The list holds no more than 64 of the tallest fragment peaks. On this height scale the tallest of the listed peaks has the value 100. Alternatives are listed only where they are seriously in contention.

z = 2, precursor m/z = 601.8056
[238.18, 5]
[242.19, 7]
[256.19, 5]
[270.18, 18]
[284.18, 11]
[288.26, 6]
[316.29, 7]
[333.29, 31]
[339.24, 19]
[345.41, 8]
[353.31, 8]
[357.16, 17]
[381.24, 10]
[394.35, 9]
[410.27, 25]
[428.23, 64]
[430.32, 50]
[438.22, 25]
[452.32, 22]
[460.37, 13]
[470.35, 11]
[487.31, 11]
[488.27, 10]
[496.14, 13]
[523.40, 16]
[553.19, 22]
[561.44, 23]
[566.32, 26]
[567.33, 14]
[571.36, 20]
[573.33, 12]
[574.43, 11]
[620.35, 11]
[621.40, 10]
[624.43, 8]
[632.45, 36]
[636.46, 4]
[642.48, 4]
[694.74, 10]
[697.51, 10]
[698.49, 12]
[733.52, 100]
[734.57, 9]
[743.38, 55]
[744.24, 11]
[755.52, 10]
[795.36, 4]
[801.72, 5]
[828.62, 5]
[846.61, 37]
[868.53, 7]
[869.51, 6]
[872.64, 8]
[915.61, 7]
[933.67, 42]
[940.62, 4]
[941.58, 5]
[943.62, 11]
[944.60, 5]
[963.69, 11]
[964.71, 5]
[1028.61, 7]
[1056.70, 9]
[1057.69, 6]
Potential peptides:
- [+26.0157]-NESLTATDGLR, 0.90
Monoisotopic mass: 1201.5939 Da
Intensity explained: 47%
Cleavages seen: 9 of 10
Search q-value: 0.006
Protein: SH3 and PX domain-containing protein 2A (SH3PXD2A, Q5TCZ1)
Order not shown by the fragments: N1-E2
Assignments:
a2 242.19
b2 270.18
y2 288.26
b3-H2O 339.24
y3 345.41
b3 357.16
b4-H2O 452.32
y4 460.37
b4 470.35
y5 561.44
b5 571.36
b6-H2O 624.43
y6 632.45
b6 642.48
y7 733.52
y7 iso1 734.57
b7 743.38
b7 iso1 744.24
y8-H2O 828.62
y8 846.61
y9 933.67
b10 1028.61

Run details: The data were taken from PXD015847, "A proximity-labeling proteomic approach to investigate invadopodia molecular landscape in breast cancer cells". The sample under study is from Homo sapiens. Conditions of this sample: strain: MDA-MB-231; material: cells; extract: avidin pulldown of biotinylated proteins. Protease: trypsin. Run on LTQ Orbitrap Velos. The fragment scans are low resolution (about ±0.5 m/z).